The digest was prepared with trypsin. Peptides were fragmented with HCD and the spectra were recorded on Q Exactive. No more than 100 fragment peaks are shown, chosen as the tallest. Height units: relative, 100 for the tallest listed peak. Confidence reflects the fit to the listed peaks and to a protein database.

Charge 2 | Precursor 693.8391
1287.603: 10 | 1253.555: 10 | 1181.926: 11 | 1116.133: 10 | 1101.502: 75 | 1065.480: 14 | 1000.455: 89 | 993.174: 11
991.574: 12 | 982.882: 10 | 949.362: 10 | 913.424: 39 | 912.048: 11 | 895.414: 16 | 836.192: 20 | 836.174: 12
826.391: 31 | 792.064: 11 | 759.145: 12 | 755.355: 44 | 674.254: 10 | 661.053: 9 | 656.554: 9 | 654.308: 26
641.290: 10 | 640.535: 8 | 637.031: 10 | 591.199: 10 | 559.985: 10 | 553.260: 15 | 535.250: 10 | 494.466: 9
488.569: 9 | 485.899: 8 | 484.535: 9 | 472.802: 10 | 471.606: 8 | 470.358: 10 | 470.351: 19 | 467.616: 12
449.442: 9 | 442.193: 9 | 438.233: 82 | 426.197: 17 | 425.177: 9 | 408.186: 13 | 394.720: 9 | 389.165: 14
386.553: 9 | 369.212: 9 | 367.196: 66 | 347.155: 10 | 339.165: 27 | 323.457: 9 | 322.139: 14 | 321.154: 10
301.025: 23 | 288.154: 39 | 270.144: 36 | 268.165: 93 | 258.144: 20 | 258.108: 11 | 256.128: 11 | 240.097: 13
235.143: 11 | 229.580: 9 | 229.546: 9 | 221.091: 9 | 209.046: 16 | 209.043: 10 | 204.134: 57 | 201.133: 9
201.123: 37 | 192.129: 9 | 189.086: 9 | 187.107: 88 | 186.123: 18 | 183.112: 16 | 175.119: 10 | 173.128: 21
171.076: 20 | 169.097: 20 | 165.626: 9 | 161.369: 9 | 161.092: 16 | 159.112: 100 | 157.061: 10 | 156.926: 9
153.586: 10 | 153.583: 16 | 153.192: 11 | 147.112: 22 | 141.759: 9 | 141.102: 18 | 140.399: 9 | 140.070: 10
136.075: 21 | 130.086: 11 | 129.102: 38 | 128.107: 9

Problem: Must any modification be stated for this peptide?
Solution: Nope.

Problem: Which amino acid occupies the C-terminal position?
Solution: K (lysine).

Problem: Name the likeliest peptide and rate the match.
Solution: VSVTSSATTDAYGK, 99%

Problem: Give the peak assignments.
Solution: 147.112 is y(1), 204.134 is y(2), 367.196 is y(3), 438.233 is y(4), 553.260 is y(5), 654.308 is y(6), 755.355 is y(7), 826.391 is y(8), 913.424 is y(9), 1000.455 is y(10), 1101.502 is y(11), 1287.603 is y(13), 187.107 is b(2), 129.102 is y(1)-H2O, 130.086 is y(1)-NH3, 186.123 is y(2)-H2O, 535.250 is y(5)-H2O, 895.414 is y(9)-H2O, 169.097 is b(2)-H2O, 268.165 is b(3)-H2O, 369.212 is b(4)-H2O, 159.112 is a(2), 161.092 is int. TS-CO, 171.076 is int. TS-H2O, 173.128 is int. VT-CO, 183.112 is int. VT-H2O, 189.086 is int. TS, 201.123 is int. VT, 221.091 is int. YG, 270.144 is int. SVT-H2O, 288.154 is int. SVT, 347.155 is int. TSSA, 389.165 is int. ATTD, 136.075 is Y immonium

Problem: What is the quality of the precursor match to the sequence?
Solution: The calculated m/z is 693.8410, so the error is -2.7 ppm.

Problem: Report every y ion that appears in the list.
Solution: y1, y2, y3, y4, y5, y6, y7, y8, y9, y10, y11 and y13.